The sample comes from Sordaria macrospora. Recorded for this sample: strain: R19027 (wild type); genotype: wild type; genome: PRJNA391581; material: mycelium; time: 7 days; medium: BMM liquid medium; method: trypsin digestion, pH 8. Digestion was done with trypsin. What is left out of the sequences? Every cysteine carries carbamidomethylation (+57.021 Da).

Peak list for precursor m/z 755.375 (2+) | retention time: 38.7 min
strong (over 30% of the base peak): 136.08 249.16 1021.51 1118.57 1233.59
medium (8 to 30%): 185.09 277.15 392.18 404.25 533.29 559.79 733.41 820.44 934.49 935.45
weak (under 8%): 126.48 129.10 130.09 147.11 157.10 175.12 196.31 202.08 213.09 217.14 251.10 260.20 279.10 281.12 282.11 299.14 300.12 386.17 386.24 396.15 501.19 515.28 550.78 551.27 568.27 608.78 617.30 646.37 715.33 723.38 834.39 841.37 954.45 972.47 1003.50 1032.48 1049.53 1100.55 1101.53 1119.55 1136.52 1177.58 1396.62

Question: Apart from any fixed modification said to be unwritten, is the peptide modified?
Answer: No.

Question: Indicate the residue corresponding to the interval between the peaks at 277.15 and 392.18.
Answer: Measured gap 115.03 versus residue mass 115.03: a match to aspartate (D).

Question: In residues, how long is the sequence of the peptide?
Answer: Number of residues: 14.

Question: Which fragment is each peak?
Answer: 147.11 (y1), 260.20 (y2), 404.25 (y4), 533.29 (y5), 646.37 (y6), 733.41 (y7), 820.44 (y8), 934.49 (y9), 1021.51 (y10), 1118.57 (y11), 559.79 (y11^2), 1233.59 (y12), 617.30 (y12^2), 277.15 (b2), 392.18 (b3), 129.10 (y1-18), 130.09 (y1-17), 386.24 (y4-18), 515.28 (y5-18), 1003.50 (y10-18), 1100.55 (y11-18), 1101.53 (y11-17), 550.78 (y11-18^2), 551.27 (y11-17^2), 249.16 (a2), 157.10 (int PS-28), 185.09 (int PS), 202.08 (int SN), 213.09 (int DP), 251.10 (int YD-28), 279.10 (int YD), 281.12 (int PSN-18), 282.11 (int DPS-18), 299.14 (int PSN), 300.12 (int DPS), 386.17 (int PSNS), 136.08 (Imm-Y)

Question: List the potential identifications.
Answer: IYDPSNSSIEGSIK, 0.99

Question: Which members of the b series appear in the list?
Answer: b2 and b3.